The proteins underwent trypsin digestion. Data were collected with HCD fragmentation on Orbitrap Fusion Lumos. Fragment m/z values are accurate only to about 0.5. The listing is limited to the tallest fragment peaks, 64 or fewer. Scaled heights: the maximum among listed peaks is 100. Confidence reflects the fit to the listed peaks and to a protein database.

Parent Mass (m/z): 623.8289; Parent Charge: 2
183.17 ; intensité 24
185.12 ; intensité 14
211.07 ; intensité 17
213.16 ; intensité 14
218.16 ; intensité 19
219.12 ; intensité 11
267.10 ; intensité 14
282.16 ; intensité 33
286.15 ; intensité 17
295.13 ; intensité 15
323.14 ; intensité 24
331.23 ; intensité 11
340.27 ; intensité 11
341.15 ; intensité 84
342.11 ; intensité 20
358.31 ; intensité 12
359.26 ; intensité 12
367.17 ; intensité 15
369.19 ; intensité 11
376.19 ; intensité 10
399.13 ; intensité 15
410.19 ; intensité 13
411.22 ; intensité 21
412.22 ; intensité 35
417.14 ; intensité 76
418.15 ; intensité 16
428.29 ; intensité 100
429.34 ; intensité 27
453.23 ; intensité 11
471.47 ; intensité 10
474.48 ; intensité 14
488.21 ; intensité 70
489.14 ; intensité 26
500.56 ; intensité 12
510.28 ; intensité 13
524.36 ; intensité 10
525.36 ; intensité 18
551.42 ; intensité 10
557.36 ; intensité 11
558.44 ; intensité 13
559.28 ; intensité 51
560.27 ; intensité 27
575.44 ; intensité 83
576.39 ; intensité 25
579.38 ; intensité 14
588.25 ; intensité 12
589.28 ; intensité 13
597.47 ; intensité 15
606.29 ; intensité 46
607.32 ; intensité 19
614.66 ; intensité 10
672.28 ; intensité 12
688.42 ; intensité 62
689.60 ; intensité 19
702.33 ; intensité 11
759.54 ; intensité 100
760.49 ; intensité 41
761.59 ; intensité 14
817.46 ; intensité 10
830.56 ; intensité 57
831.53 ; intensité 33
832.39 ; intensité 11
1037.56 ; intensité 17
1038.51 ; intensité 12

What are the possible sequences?
[-17.0265]-QSSMAAIFPIAK 99%

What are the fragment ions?
  218.16 y2
  286.15 b3
  331.23 y3
  399.13 b4-H2O
  417.14 b4
  418.15 b4 isotope
  428.29 y4
  429.34 y4 isotope
  488.21 b5
  489.14 b5 isotope
  557.36 y5-H2O
  559.28 b6
  575.44 y5
  576.39 y5 isotope
  672.28 b7
  688.42 y6
  689.60 y6 isotope
  759.54 y7
  760.49 y7 isotope
  830.56 y8
  831.53 y8 isotope

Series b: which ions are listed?
b3, b4, b5, b6 and b7.

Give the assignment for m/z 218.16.
That peak, m/z 218.16, is y2: the last 2 residues (AK), charge 1+.